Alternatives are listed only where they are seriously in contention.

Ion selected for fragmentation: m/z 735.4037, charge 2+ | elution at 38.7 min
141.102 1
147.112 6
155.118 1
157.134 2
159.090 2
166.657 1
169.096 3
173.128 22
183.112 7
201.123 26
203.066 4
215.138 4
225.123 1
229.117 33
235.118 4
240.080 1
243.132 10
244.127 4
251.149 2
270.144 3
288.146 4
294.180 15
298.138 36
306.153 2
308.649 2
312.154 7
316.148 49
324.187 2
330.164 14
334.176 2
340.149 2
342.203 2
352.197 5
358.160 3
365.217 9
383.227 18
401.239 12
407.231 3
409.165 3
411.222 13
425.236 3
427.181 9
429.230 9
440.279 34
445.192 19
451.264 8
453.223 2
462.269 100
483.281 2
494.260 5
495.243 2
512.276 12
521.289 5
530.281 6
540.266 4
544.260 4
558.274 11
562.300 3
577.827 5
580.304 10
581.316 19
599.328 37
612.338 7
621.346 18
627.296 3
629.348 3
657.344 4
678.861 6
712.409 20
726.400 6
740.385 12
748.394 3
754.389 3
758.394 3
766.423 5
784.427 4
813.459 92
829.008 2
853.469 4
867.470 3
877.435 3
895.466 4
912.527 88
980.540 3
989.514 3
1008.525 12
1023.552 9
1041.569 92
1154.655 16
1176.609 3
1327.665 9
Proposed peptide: LDSLEVTIHPAFK [very high]
Theoretical neutral mass: 1468.7926 Da | Matched intensity: 81% | Precursor neutral mass: 1468.793 Da
Identified fragments: 462.269 is y4, 1041.569 is y9, 813.459 is y7, 912.527 is y8, 316.148 is b3, 599.328 is y5, 298.138 is b3-H2O, 229.117 is b2, 201.123 is a2, 712.409 is y6, 445.192 is internal DSLE, 621.346 is y11++, 1154.655 is y10, 294.180 is y2, 330.164 is internal SLE, 411.222 is b4-H2O, 740.385 is b7-H2O, 401.239 is a4, 512.276 is y9-H2O++, 1008.525 is b9, 558.274 is b5, 243.132 is internal LE, 365.217 is y3, 429.230 is b4, 1023.552 is y9-H2O, 451.264 is internal VTIH, 612.338 is y11-H2O++, 312.154 is internal SLE-H2O, 678.861 is y12++, 726.400 is prec-H2O++, 147.112 is y1, 530.281 is a5, 521.289 is y9++, 577.827 is y10++, 352.197 is internal TIH, 235.118 is internal HP, 540.266 is b5-H2O, 203.066 is internal DS, 215.138 is internal TI, 853.469 is b8-H2O, 657.344 is b6, 980.540 is a9, 169.096 is internal PA, 407.231 is y7++, 1176.609 is b11, 758.394 is b7, 629.348 is a6, 453.223 is internal HPAF, 306.153 is internal HPA, 342.203 is internal LEV, 251.149 is internal IH, 141.102 is internal PA-CO, 225.123 is internal LE-H2O

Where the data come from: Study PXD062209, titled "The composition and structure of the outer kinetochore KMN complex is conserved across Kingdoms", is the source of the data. Sample species: Arabidopsis thaliana. Arabidopsis cell cultures expressing GSrhino-tagged baits; GSrhino affinity pull-down, on-bead tryptic digestion; LC-MS/MS on Q Exactive; NSAF-based filtering against a control AP-MS dataset. Experimental condition: material: cell suspension culture; extract: GSrhino affinity purification, on-bead digest. The proteins underwent trypsin digestion. MS used: Q Exactive.